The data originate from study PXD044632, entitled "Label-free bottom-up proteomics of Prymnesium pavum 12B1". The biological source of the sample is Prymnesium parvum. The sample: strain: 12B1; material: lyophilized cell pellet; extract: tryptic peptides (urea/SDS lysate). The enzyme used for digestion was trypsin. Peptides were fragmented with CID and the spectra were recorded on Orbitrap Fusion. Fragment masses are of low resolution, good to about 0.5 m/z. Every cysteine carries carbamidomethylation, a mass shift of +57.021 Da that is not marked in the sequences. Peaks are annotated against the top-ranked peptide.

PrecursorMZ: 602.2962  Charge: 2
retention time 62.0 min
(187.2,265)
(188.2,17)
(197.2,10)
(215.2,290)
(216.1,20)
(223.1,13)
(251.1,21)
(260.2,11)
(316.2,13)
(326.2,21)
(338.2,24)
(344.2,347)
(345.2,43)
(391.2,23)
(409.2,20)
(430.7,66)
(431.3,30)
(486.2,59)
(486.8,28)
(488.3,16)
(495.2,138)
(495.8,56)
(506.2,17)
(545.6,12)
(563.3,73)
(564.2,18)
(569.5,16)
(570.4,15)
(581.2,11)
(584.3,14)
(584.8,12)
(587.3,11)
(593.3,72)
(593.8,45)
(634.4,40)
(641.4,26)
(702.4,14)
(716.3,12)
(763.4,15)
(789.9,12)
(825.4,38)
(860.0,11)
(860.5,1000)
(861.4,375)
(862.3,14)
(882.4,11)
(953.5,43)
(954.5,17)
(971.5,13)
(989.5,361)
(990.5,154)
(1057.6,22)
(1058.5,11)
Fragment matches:
m/z 391.2: y3 +MIK
m/z 563.3: y5 +GD
m/z 634.4: y6 +A
m/z 860.5: y8 +PE
m/z 430.7: y8++
m/z 989.5: y9 +E
m/z 495.2: y9++
m/z 215.2: b2 +TL
m/z 344.2: b3 +E
m/z 641.4: b6 +PEA
m/z 1057.6: b10
m/z 486.2: y9-H2O++
m/z 326.2: b3-H2O
m/z 187.2: a2
m/z 593.3: precursor-H2O++
m/z 564.2: y5 M+1
m/z 861.4: y8 M+1
m/z 990.5: y9 M+1
m/z 1058.5: b10 M+1
Candidate: TLEPEAGDMIK (secure)
Modified residues: none | Molecular formula: C51H86N12O19S | Calculated mass: 1202.5853 Da | Error: -6.2 ppm | Explained intensity: 83% | Bond coverage: 6 of 10 | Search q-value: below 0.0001 | From protein: S1 motif domain-containing protein (AB1Y20_011574, A0AB34IJT1) | Measured neutral mass: 1202.578 Da | Order taken from the database: T1-L2, P4-E5, G7-D8, M9-I10